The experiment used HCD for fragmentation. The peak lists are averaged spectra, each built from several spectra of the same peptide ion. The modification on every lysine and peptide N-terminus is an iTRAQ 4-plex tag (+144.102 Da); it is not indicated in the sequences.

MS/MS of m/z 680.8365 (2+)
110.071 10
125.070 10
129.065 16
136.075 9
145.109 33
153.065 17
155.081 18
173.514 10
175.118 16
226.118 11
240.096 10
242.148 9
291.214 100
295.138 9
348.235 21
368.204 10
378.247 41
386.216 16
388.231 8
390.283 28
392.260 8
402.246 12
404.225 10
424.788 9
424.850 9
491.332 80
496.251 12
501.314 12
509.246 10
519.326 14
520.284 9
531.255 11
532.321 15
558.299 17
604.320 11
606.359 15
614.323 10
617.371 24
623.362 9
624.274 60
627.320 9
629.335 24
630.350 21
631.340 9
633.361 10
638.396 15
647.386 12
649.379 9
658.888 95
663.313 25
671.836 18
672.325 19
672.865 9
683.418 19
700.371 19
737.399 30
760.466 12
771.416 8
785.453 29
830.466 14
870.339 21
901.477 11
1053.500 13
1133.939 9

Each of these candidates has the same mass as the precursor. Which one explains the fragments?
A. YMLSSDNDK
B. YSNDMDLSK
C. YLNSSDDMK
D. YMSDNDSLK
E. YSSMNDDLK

It's B: YSNDMDLSK. Matched b and y ions: 3 for A, 9 for B, 2 for C, 5 for D and 3 for E.

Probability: 0.99
Peak labels:
* 291.214 = y1
* 491.332 = y3
* 624.274 = b4
* 378.247 = y2
* 145.109 = whole tag
* 737.399 = y5
* 870.339 = b6
* 672.325 = prec-NH3^2
* 671.836 = prec-H2O^2
* 606.359 = y4
* 1053.500 = y8
* 509.246 = b3
* 136.075 = immonium Y